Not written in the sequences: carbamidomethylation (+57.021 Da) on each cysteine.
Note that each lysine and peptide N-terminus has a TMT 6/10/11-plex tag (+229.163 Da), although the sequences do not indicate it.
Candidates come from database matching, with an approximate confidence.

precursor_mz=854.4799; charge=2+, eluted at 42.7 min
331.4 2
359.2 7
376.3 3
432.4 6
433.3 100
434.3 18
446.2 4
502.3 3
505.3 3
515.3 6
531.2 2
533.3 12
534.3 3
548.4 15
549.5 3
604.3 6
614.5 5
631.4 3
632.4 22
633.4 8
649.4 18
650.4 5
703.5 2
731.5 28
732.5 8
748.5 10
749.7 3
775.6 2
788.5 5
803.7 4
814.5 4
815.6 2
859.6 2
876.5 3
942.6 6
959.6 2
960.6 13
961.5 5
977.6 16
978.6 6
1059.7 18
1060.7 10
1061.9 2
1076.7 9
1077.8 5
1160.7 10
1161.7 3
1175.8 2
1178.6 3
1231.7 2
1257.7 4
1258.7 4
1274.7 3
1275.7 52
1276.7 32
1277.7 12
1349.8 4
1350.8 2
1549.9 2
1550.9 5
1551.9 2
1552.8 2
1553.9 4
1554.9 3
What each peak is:
376.3: y1
433.3: y2
548.4: y3
649.4: y4
748.5: y5
876.5: y6
977.6: y7
1076.7: y8
1175.8: y9
1349.8: y11
359.2: b1
446.2: b2
533.3: b3
632.4: b4
731.5: b5
960.6: b7
1059.7: b8
1160.7: b9
1275.7: b10
531.2: y3-17
631.4: y4-18
859.6: y6-17
959.6: y7-18
515.3: b3-18
614.5: b4-18
814.5: b6-18
942.6: b7-18
1257.7: b10-18
331.4: a1
505.3: a3
604.3: a4
703.5: a5
434.3: y2+i
534.3: b3+i
549.5: y3+i
633.4: b4+i
650.4: y4+i
732.5: b5+i
815.6: b6-18+i
961.5: b7+i
978.6: y7+i
1060.7: b8+i
1077.8: y8+i
1161.7: b9+i
1276.7: b10+i
1350.8: y11+i
Best hit: ESSVVTQVTN[+0.9840]GK 0.99
Formula: C67[13C]8H128N16[15N]2O26

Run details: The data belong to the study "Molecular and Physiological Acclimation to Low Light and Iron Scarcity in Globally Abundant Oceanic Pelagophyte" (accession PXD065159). The sample was sourced from Pelagomonas calceolata. Recorded for this sample: strain: CCMP1756; material: cells; medium: Aquil synthetic seawater; mixed conditions: iron replete, deplete and resupply at high and low light, day and night, plus pooled reference; fraction: 3. Enzyme: trypsin. Fragmentation by CID; spectra measured on LTQ Orbitrap Velos. The fragment scans are low resolution (about ±0.5 m/z).